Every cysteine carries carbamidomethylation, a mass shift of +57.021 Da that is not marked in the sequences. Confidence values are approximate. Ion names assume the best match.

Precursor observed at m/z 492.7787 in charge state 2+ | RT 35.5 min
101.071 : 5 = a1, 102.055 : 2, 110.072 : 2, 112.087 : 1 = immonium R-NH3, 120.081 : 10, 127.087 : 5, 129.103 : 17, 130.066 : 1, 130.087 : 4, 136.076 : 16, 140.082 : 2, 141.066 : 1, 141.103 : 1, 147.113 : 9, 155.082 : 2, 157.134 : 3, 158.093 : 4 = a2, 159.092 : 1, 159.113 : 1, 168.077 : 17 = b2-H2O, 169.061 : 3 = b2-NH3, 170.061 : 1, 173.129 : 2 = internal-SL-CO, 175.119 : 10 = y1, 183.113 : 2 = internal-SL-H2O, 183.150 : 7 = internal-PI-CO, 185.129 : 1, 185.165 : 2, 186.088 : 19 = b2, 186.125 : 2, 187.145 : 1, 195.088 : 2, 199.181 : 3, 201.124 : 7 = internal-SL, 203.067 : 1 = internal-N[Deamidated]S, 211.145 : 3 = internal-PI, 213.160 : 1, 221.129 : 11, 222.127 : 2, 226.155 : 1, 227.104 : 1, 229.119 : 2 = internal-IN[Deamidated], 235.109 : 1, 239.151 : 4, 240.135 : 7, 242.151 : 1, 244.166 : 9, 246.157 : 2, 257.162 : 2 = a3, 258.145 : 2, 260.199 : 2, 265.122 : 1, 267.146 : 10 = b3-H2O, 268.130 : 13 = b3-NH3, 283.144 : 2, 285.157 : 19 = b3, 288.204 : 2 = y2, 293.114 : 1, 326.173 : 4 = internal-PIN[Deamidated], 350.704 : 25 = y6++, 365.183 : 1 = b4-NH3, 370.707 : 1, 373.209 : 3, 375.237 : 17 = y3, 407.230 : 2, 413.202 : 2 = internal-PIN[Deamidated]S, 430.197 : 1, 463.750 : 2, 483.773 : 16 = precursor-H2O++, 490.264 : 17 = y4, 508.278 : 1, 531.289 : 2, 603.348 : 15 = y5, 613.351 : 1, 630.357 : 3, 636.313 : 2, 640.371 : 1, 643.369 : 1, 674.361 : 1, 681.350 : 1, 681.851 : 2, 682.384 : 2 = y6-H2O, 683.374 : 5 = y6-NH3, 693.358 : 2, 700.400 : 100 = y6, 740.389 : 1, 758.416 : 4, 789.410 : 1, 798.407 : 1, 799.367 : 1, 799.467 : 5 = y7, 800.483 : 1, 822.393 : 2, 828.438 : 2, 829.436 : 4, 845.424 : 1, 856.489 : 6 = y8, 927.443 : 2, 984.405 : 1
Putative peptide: QGVPIN[Deamidated]SLR (tentative); or QGVPLN[Deamidated]SLR (tentative)
These differ only by I and L, which have the same mass.
Neutral mass: 983.543 Da

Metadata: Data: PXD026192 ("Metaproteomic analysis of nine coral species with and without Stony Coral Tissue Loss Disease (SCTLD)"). Sample details: organism: Pseudodiploria clivosa; material: coral nubbin (tissue with skeleton). The protein sample was treated with trypsin for digestion. Measurements were performed with Orbitrap Fusion Lumos as the instrument.